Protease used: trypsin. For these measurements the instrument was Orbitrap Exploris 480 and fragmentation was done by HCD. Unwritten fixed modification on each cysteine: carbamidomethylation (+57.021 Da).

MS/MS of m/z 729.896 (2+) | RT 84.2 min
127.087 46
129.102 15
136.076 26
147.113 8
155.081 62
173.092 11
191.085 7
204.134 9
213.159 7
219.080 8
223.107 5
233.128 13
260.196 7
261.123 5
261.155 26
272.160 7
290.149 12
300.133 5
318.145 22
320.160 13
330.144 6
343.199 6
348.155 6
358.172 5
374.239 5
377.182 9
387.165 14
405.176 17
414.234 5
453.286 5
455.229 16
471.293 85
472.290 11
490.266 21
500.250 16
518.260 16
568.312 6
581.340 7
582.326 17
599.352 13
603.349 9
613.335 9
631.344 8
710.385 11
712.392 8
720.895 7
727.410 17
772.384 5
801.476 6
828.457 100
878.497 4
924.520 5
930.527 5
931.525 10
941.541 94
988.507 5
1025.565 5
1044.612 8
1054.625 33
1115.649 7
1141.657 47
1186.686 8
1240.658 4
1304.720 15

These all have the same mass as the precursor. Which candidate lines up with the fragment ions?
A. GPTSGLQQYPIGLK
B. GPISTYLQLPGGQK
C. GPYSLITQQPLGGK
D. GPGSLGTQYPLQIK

Candidate C.

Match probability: 0.90
Ions assigned: 147.113 = y1, 204.134 = y2, 261.155 = y3, 374.239 = y4, 471.293 = y5, 599.352 = y6, 727.410 = y7, 828.457 = y8, 941.541 = y9, 1054.625 = y10, 1141.657 = y11, 1304.720 = y12, 155.081 = b2, 318.145 = b3, 405.176 = b4, 518.260 = b5, 631.344 = b6, 988.507 = b9, 129.102 = y1-18, 582.326 = y6-17, 710.385 = y7-17, 924.520 = y9-17, 300.133 = b3-18, 387.165 = b4-18, 500.250 = b5-18, 613.335 = b6-18, 127.087 = a2, 290.149 = a3, 377.182 = a4, 490.266 = a5, 603.349 = a6, 720.895 = precursor-18(2+), 233.128 = internal PY-28, 261.123 = internal PY, 330.144 = internal PYS-18, 343.199 = internal ITQ, 348.155 = internal PYS, 358.172 = internal TQQ, 136.076 = immonium Y